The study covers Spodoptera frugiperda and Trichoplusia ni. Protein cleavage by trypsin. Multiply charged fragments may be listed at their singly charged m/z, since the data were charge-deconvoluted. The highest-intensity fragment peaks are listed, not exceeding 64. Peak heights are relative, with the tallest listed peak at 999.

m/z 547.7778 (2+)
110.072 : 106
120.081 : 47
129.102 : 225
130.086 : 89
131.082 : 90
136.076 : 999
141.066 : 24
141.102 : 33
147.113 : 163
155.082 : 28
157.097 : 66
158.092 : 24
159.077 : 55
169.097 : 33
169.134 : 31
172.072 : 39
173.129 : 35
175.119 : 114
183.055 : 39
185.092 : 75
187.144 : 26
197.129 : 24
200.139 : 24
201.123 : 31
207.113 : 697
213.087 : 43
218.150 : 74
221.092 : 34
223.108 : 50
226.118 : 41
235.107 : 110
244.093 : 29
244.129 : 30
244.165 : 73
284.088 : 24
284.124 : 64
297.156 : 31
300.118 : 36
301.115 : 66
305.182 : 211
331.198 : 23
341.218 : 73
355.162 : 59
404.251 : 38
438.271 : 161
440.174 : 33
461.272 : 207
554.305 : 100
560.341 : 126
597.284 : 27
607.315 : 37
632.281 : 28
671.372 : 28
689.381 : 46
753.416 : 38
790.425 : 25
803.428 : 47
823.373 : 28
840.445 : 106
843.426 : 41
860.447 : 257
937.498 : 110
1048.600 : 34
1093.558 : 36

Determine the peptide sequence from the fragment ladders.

Precursor neutral mass is 1093.541 Da (m/z 547.7778, charge state 2+).

With water plus a proton (19.018) as the starting point, the y ladder from the C-terminus reads:
y1 147.113: +128.095 = K
y2 218.150: +71.037 = A
y3 305.182: +87.032 = S
y4 404.251: +99.069 = V
y5 461.272: +57.021 = G
y6 560.341: +99.069 = V
y7 689.381: +129.040 = E
y8 803.428: +114.047 = N
y9 860.447: +57.019 = G
Final y -> MH+: 234.10 = a mass that would fit A + Y, or F + S, or H + P

Partial sequence: <gap 234.10>GNEVGVSAK.

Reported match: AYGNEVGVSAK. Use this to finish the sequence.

- AY: calculated 234.100, observed 234.10
Total: 1093.540 Da calculated, 1093.541 Da from the precursor.

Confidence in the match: very strong, 99%
Ions assigned: 147.113 y1+; 218.150 y2+; 305.182 y3+; 404.251 y4+; 461.272 y5+; 560.341 y6+; 689.381 y7+; 803.428 y8+; 860.447 y9+; 235.107 b2+; 129.102 y1-H2O+; 130.086 y1-NH3+; 200.139 y2-H2O+; 201.123 y2-NH3+; 671.372 y7-H2O+; 843.426 y9-NH3+; 207.113 a2+; 131.082 internal SA-CO; 141.066 internal SA-H2O; 157.097 internal VG; 159.077 internal SA; 172.072 internal GN; 221.092 internal YG; 226.118 internal GVS-H2O; 244.093 internal NE; 244.129 internal GVS; 301.115 internal GNE; 136.076 immonium Y